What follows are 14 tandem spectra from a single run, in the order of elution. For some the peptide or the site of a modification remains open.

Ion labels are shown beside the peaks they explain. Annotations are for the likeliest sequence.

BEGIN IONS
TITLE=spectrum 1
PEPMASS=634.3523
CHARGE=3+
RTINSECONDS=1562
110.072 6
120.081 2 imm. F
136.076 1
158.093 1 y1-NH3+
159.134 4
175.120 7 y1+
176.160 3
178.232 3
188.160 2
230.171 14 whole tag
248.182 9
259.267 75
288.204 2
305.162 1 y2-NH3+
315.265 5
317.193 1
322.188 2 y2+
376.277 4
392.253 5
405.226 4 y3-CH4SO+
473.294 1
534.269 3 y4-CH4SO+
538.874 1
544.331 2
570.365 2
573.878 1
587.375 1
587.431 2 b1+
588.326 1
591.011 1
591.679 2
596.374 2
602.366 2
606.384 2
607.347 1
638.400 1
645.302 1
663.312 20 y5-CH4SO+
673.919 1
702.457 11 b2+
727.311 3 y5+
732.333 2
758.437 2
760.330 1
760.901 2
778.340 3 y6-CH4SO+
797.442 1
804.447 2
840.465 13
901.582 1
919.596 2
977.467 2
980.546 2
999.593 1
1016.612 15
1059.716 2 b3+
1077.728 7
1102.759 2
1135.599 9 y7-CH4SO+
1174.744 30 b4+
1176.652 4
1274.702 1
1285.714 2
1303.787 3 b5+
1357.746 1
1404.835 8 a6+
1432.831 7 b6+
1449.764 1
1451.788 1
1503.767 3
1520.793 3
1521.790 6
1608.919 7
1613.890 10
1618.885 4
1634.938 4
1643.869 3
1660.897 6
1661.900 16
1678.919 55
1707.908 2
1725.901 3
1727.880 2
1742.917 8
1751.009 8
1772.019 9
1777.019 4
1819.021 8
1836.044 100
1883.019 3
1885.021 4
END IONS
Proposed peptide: [+229.1629]-K[+229.1629]DK[+229.1629]N[+0.9840]EEM[+15.9949]FR
Match probability: 90%
Also possible: none
PTMs: a TMT 6/10/11-plex tag on the N-terminus, a TMT 6/10/11-plex tag on K1, a TMT 6/10/11-plex tag on K3, deamidation on N4 and oxidation on M7
Calculated monoisotopic mass: 1900.0333 Da
Share of listed intensity explained: 21%
Cleavages seen: 8 of 8
Source protein: Leucine dehydrogenase (yqiT, P54531)

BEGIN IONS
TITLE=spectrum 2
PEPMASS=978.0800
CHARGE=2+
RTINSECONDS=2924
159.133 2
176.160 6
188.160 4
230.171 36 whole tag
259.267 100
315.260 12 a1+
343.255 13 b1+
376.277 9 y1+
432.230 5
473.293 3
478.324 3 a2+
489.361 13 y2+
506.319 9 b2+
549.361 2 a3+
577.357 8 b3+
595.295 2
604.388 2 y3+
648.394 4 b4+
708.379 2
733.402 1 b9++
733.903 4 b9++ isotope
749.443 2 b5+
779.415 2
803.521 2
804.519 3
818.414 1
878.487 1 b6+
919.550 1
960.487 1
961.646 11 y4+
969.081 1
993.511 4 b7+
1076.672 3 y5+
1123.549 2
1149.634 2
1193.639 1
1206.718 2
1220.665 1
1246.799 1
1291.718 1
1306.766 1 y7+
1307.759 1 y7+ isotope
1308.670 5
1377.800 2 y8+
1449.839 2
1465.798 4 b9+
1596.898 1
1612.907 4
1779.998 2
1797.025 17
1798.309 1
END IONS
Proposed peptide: [+229.1629]-LYAATEDK[+229.1629]DIK[+229.1629] with an M+1 precursor
Match probability: 99%
Also possible: none
PTMs: a TMT 6/10/11-plex tag on the N-terminus, a TMT 6/10/11-plex tag on K8 and a TMT 6/10/11-plex tag on K11
Calculated monoisotopic mass: 1953.1391 Da
Share of listed intensity explained: 45%
Cleavages seen: 10 of 10
Source protein: Non-homologous end joining protein Ku (ku, O34859)

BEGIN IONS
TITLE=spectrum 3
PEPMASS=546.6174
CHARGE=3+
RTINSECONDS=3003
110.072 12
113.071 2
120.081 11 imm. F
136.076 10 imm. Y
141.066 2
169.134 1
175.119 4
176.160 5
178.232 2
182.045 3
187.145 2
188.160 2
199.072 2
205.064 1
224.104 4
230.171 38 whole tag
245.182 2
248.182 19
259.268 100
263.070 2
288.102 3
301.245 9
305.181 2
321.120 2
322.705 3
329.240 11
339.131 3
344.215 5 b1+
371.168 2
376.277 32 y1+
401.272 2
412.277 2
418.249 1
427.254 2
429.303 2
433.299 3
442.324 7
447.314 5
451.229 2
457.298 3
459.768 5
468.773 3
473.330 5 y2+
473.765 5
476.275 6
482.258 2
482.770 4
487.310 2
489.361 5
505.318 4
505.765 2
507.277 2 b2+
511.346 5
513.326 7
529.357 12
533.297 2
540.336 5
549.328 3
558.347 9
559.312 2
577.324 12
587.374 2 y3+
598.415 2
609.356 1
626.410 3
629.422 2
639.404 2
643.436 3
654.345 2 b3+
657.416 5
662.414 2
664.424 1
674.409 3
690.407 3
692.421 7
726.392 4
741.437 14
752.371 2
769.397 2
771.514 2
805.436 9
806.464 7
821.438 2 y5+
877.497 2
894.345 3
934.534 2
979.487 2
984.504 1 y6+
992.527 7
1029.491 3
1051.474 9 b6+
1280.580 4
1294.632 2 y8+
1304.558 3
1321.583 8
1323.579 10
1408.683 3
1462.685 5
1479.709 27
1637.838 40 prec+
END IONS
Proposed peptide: [+229.1629]-NYFYPDNPK[+229.1629] + a sodium ion in place of a proton (+21.982 Da) (site open)
Match probability: 40%
Also possible: none

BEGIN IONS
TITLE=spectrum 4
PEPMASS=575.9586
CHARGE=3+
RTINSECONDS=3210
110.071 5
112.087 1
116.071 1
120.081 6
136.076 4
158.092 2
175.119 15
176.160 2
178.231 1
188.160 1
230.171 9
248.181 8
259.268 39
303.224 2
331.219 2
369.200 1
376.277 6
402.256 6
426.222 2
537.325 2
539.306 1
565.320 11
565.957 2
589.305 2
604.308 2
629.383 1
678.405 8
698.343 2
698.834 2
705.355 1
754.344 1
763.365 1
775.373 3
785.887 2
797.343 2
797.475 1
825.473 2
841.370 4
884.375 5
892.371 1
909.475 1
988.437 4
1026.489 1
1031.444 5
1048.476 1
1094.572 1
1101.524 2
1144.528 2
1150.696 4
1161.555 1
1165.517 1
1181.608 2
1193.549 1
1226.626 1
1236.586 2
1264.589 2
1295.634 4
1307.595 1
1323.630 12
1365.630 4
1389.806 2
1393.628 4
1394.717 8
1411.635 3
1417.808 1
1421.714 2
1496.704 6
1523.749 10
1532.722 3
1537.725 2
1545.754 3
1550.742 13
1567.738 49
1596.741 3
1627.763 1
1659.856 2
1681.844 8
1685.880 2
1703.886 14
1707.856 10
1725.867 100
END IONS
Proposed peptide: no confident match

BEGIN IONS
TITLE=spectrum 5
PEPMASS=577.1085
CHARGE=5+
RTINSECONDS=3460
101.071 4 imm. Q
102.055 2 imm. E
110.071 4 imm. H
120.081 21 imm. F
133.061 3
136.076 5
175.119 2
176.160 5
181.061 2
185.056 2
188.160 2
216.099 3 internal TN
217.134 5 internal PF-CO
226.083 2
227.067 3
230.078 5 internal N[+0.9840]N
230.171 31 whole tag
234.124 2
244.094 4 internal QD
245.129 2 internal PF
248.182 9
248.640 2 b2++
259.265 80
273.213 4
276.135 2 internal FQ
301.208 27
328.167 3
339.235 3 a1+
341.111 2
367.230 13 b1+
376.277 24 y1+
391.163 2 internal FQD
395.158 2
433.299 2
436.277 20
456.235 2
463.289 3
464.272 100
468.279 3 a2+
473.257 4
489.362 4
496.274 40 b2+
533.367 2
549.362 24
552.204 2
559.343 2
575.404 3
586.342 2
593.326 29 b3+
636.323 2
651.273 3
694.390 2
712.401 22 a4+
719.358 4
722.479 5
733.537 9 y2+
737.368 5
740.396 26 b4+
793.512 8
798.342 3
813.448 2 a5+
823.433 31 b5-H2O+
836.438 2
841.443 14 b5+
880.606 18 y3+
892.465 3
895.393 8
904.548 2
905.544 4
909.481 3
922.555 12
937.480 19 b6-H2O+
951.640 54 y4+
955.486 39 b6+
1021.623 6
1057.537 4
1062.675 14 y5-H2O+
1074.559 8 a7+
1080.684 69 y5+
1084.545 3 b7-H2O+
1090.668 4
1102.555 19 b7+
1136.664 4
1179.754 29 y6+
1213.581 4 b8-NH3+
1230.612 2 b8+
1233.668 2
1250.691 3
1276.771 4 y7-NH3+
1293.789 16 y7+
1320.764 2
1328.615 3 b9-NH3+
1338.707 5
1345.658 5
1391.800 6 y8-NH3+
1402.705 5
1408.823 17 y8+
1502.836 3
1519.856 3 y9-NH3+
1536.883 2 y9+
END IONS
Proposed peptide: [+229.1629]-HEPFTNFQDQN[+0.9840]NVEAFK[+229.1629]K[+229.1629]
Match probability: 65%
Also possible: [+229.1629]-HEPFTNFQDQNN[+0.9840]VEAFK[+229.1629]K[+229.1629] [20%]
Source protein: 1-pyrroline-5-carboxylate dehydrogenase 2 (putC, P94391)

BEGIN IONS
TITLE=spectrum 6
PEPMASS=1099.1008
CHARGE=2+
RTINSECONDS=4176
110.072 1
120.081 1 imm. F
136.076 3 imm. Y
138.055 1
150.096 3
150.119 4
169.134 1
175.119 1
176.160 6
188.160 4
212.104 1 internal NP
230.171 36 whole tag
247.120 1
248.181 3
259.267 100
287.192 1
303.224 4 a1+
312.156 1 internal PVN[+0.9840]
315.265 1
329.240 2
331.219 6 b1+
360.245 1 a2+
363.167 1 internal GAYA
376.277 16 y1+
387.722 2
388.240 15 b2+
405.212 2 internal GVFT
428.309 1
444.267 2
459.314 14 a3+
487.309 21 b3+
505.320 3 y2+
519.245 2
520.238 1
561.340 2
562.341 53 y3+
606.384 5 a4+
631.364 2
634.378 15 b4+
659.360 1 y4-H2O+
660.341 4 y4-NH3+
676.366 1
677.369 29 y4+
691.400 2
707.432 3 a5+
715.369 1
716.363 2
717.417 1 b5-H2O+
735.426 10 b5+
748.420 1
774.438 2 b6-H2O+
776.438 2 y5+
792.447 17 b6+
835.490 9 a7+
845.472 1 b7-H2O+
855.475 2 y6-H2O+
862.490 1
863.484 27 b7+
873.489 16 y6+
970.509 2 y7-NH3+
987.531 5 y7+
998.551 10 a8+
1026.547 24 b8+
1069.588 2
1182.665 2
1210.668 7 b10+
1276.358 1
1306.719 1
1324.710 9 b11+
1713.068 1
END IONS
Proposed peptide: [+229.1629]-TGVFTGAYAINPVN[+0.9840]GEK[+229.1629]
Match probability: 99%
Also possible: none
PTMs: a TMT 6/10/11-plex tag on the N-terminus, deamidation on N14 and a TMT 6/10/11-plex tag on K17
Calculated monoisotopic mass: 2196.1832 Da
Share of listed intensity explained: 71%
Cleavages seen: 15 of 16
Source protein: Leucine--tRNA ligase (leuS, P36430)

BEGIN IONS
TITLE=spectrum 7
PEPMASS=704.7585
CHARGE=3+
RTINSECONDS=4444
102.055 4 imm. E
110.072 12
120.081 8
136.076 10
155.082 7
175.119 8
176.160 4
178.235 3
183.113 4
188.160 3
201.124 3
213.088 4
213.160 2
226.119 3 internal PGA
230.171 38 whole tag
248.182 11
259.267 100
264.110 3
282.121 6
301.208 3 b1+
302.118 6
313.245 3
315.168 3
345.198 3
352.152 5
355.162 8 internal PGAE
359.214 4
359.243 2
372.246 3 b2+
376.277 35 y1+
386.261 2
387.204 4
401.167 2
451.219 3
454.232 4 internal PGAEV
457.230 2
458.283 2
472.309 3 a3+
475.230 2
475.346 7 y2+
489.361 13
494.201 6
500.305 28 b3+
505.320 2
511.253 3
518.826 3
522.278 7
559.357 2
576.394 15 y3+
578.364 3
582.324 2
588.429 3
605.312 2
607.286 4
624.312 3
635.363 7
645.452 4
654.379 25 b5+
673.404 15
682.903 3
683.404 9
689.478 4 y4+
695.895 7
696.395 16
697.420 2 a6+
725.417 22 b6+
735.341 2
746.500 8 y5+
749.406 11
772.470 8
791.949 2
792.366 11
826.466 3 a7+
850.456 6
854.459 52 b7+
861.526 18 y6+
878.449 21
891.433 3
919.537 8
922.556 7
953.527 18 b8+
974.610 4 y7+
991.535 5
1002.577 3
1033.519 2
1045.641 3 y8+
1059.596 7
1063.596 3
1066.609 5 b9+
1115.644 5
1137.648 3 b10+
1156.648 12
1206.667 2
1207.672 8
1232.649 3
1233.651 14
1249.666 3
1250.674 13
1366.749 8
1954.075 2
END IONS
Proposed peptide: [+229.1629]-AAQPGAEVLAIDGITVK[+229.1629] with an M+1 precursor
Match probability: 99%
Also possible: none
PTMs: a TMT 6/10/11-plex tag on the N-terminus and a TMT 6/10/11-plex tag on K17
Calculated monoisotopic mass: 2110.2403 Da
Share of listed intensity explained: 38%
Cleavages seen: 15 of 16
Source protein: Guanosine import ATP-binding protein NupO (nupO, O05253)

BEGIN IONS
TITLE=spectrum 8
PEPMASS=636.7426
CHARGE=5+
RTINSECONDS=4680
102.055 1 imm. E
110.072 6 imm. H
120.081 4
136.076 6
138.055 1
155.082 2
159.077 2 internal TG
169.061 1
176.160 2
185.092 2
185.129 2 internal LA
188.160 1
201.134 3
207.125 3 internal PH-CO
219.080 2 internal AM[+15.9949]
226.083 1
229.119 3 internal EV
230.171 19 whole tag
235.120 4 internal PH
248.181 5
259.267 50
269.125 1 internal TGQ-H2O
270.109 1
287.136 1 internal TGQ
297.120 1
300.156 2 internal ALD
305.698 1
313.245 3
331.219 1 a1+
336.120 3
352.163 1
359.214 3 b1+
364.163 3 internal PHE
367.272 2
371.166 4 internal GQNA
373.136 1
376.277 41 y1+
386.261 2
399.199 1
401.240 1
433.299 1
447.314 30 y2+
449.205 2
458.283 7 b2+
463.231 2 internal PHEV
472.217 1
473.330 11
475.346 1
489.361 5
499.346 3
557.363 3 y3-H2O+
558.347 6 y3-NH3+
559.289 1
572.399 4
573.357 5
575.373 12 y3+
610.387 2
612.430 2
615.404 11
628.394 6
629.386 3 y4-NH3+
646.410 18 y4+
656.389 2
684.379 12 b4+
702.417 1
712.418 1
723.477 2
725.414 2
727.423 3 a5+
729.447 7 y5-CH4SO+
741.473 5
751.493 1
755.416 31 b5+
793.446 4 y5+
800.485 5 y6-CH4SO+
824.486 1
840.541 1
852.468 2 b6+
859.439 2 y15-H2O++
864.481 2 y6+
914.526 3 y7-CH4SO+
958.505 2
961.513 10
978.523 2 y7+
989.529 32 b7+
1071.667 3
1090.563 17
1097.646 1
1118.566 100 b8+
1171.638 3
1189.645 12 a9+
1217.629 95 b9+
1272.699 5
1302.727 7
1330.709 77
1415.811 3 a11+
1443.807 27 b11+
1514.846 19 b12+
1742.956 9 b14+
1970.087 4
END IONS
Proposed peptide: [+229.1629]-EVPEAPHEVLLALDATTGQNAM[+15.9949]AQAK[+229.1629] with an M+1 precursor
Match probability: 98%
Also possible: none
PTMs: a TMT 6/10/11-plex tag on the N-terminus, oxidation on M22 and a TMT 6/10/11-plex tag on K26
Calculated monoisotopic mass: 3177.6746 Da
Share of listed intensity explained: 65%
Cleavages seen: 18 of 25
Source protein: Signal recognition particle receptor FtsY (ftsY, P51835)

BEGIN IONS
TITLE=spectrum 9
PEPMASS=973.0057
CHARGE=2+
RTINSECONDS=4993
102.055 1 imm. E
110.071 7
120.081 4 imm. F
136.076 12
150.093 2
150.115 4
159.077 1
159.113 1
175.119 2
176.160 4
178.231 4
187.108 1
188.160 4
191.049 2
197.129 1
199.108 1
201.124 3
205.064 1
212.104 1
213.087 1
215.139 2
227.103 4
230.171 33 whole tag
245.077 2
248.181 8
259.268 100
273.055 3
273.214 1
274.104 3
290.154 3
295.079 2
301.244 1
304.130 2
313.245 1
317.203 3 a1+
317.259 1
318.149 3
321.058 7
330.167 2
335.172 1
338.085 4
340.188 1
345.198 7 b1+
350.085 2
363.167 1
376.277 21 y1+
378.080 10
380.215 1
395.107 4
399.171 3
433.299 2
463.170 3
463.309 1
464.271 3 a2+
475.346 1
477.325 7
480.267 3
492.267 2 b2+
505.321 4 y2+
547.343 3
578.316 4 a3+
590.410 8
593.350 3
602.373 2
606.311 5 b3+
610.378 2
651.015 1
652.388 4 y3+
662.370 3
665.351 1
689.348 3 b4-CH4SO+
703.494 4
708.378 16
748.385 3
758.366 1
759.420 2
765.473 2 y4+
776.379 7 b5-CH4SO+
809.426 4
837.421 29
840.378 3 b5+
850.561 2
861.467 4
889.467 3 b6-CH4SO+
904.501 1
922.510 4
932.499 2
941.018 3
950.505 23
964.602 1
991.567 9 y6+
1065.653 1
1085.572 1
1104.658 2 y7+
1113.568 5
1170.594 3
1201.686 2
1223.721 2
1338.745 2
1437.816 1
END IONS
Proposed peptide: [+229.1629]-DFNM[+15.9949]SIPEIFEK[+229.1629] with an M+1 precursor
Match probability: 85%
Also possible: none
PTMs: a TMT 6/10/11-plex tag on the N-terminus, oxidation on M4 and a TMT 6/10/11-plex tag on K12
Calculated monoisotopic mass: 1943.0116 Da
Share of listed intensity explained: 24%
Cleavages seen: 9 of 11
Source protein: Shikimate kinase (aroK, P37944)

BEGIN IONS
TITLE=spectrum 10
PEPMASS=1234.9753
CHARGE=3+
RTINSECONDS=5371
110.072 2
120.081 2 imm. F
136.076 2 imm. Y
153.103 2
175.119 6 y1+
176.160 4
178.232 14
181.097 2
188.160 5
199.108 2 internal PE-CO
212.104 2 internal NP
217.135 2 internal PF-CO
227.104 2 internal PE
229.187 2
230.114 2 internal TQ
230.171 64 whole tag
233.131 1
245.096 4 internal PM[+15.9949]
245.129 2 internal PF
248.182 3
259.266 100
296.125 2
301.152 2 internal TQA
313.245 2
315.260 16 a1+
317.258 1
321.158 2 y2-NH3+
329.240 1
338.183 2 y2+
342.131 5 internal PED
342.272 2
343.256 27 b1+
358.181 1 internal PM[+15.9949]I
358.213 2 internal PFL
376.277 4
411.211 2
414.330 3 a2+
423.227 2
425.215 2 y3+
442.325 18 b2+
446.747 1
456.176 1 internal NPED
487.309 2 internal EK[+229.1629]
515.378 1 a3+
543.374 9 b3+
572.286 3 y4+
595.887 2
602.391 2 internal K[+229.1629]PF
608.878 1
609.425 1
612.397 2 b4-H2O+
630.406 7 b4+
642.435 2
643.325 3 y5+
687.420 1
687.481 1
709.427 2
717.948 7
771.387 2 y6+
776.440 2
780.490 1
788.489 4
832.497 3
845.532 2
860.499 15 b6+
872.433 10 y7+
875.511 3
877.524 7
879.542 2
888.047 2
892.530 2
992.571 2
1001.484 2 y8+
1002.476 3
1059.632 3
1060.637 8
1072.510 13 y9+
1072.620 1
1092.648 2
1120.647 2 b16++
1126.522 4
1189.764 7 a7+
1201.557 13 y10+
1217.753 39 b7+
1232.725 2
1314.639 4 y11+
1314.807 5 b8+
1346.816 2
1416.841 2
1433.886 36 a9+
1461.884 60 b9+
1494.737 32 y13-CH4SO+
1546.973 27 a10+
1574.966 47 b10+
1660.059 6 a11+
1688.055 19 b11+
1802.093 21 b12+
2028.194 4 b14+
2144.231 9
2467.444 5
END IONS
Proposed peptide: [+229.1629]-IVTSTEK[+229.1629]PFLINPEDPM[+15.9949]IEAETQAFSYR with an M+2 precursor
Match probability: 99%
Also possible: none
PTMs: a TMT 6/10/11-plex tag on the N-terminus, a TMT 6/10/11-plex tag on K7 and oxidation on M17
Calculated monoisotopic mass: 3699.9112 Da
Share of listed intensity explained: 70%
Cleavages seen: 24 of 27
Source protein: Uncharacterized protein YwrJ (ywrJ, O05223)

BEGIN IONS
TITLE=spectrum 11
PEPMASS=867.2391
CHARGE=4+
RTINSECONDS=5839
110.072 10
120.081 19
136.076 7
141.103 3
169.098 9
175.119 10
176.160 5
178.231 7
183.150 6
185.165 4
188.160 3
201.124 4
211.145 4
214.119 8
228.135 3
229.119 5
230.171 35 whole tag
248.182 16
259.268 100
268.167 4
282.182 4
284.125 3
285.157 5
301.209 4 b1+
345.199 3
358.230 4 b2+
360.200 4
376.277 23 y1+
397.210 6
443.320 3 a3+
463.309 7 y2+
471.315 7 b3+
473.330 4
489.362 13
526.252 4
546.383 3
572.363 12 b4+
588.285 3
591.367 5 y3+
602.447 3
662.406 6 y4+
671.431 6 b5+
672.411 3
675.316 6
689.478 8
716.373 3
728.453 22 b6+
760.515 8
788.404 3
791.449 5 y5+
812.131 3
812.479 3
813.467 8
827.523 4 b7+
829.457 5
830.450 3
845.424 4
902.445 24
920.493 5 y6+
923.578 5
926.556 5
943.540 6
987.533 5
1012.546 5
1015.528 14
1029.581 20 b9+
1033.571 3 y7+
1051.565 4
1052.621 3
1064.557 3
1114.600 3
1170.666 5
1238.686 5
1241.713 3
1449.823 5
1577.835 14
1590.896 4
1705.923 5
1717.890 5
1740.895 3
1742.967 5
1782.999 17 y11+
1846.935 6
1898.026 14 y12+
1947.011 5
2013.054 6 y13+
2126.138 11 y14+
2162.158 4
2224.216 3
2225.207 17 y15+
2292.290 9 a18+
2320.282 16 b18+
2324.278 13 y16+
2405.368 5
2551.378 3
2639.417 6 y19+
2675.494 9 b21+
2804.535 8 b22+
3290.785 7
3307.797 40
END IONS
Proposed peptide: [+229.1629]-AGITVGVSDIVVLDDK[+229.1629]QEILEEAQSK[+229.1629] + a sodium ion in place of a proton (+21.982 Da) (site open)
Match probability: 90%
Also possible: none
Source protein: DNA-directed RNA polymerase subunit beta' (rpoC, P37871)

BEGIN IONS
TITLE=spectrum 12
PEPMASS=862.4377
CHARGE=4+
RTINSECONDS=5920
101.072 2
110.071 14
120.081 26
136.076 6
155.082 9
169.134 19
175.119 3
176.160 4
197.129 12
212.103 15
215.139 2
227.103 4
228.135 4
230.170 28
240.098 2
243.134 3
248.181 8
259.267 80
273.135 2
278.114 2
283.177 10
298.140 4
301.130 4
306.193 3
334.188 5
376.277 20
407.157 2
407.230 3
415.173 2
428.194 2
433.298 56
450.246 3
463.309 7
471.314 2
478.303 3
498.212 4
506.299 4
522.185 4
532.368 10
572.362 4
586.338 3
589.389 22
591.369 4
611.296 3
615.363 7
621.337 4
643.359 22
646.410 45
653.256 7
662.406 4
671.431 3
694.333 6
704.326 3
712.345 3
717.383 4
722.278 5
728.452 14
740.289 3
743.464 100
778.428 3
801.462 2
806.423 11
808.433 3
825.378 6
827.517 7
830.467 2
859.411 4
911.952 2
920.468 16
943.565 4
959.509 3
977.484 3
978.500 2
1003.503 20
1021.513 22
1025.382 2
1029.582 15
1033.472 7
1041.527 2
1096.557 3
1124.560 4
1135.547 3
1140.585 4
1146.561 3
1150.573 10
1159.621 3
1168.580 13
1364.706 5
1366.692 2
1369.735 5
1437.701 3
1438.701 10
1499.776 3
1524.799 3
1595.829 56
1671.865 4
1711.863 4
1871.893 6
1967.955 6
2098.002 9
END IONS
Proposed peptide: no reliable match

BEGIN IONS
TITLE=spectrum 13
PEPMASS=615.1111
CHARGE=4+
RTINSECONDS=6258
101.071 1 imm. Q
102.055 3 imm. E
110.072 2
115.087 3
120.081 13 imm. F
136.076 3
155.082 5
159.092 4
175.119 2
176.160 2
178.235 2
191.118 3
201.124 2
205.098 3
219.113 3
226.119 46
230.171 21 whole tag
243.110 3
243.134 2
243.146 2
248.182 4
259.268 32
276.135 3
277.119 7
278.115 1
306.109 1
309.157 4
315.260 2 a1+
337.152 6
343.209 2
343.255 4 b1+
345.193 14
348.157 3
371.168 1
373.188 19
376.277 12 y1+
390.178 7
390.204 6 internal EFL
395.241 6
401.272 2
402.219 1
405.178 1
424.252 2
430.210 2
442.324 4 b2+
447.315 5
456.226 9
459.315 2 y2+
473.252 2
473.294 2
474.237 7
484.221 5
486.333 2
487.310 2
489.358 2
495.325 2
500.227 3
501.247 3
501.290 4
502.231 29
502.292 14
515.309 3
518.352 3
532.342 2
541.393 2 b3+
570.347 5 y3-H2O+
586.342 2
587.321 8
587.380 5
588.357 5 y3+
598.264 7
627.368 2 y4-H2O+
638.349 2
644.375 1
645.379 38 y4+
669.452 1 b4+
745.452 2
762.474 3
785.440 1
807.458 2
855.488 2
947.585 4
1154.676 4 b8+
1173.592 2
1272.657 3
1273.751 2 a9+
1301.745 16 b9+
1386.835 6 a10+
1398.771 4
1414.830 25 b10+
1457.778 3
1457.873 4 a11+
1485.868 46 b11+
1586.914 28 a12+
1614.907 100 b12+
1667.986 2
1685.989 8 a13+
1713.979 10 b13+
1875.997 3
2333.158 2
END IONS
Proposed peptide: [+229.1629]-IVVQAEREFLAEVVGET[-18.0106]K[+229.1629]
Match probability: 75%
Also possible: [+229.1629]-IVVQAEREFLAEVVGE[-18.0106]TK[+229.1629] [15%]
Source protein: Spore coat protein E (cotE, P14016)

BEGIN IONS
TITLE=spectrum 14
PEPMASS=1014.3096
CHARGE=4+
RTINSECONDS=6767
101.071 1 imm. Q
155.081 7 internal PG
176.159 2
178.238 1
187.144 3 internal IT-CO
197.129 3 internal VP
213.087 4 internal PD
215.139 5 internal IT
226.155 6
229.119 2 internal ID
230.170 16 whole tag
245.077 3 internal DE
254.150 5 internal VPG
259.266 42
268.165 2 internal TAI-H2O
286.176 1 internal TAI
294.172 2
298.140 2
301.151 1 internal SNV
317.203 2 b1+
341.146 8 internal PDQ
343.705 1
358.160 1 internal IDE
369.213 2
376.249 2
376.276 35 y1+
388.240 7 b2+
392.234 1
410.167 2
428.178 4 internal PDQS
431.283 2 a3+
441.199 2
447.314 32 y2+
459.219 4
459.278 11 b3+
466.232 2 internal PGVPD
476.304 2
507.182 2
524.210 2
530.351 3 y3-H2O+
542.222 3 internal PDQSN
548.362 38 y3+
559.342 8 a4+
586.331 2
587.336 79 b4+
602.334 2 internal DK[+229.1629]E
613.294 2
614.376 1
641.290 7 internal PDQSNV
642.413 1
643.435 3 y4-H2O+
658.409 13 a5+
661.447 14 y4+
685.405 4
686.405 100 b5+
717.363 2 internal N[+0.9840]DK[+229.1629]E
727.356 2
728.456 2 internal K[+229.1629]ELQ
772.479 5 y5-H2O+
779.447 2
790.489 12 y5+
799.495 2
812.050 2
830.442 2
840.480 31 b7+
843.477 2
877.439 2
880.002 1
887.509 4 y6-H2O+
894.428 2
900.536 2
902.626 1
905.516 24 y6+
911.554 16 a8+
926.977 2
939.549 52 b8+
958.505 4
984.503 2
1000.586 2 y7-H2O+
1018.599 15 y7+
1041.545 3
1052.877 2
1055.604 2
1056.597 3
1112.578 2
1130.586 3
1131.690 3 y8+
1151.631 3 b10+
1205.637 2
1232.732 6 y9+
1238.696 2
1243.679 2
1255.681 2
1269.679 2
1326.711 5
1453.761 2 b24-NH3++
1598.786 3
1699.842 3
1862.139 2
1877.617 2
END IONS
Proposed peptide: [+229.1629]-SAAQVPGVPDQSNVN[+0.9840]DK[+229.1629]ELQTAITLIDELTAK[+229.1629]
Match probability: 30%
Also possible: [+229.1629]-SAAQVPGVPDQSN[+0.9840]VNDK[+229.1629]ELQTAITLIDELTAK[+229.1629] [30%]; [+229.1629]-SAAQVPGVPDQSNVNDK[+229.1629]ELQTAITLIDELTAK[+229.1629] with an M+1 precursor [15%]; [+229.1629]-SAAQVPGVPDQSNVNDK[+229.1629]ELQ[+0.9840]TAITLIDELTAK[+229.1629] [10%]

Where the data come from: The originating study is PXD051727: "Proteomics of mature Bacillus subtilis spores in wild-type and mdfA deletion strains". The sample was taken from Bacillus subtilis PY79. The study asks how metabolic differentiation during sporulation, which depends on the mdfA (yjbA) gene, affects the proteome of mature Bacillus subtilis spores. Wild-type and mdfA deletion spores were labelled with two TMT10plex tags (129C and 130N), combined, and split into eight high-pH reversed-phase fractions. Sample conditions: strain: PY79; material: mature spores; extract: high pH reversed-phase peptide fraction; fraction: 4. Enzyme used for proteolysis: trypsin. The data come from Orbitrap Fusion.